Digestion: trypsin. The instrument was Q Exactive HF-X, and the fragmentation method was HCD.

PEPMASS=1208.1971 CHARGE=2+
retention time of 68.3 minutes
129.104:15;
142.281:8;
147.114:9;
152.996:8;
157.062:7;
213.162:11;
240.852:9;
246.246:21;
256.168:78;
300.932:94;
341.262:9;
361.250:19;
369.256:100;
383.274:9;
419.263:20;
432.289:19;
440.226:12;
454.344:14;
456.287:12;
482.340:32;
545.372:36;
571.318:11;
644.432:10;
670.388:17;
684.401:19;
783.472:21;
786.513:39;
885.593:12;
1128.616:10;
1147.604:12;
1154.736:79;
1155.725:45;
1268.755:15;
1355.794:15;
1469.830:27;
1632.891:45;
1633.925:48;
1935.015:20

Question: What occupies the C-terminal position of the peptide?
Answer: Lysine, symbol K.

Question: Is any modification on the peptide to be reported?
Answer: Modifications to report: none.

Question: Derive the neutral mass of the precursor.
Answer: Evaluating 2 × (m/z − 1.00728) gives 2414.380 Da.

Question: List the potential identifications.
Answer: GVVLISDVYNSNPTAVAAVLATLK
Confidence: very high, 99%

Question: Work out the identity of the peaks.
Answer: a2 at 129.104 | y1 at 147.114 | int. VL at 213.162 | b3 at 256.168 | y3 at 361.250 | b4 at 369.256 | y4 at 432.289 | a5 at 454.344 | b5 at 482.340 | y5 at 545.372 | y6 at 644.432 | b7 at 684.401 | b8 at 783.472 | y8 at 786.513 | y9 at 885.593 | b11 at 1147.604 | y12 at 1154.736 | y13 at 1268.755 | y14 at 1355.794 | y15 at 1469.830 | y16 at 1632.891